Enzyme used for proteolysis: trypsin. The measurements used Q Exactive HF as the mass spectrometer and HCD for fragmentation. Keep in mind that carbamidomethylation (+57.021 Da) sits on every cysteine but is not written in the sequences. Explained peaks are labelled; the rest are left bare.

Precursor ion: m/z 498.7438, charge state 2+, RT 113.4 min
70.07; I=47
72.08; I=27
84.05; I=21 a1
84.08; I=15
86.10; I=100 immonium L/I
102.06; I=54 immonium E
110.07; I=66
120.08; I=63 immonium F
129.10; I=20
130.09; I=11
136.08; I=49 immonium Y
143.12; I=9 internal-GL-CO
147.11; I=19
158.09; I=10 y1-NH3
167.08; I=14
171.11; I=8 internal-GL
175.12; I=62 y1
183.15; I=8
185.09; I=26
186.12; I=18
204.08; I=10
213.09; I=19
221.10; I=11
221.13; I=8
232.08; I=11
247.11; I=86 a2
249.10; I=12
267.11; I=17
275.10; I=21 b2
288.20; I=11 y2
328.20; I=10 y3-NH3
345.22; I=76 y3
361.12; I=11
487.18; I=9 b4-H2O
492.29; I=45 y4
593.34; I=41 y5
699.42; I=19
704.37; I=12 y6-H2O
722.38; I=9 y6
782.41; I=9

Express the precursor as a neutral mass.
With 1.00728 as the proton mass, (m/z − 1.00728) × 2 = 995.473 Da.

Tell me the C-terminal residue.
Arginine, i.e. R.

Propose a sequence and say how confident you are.
(-17.03)-QYETFGLR, 0.99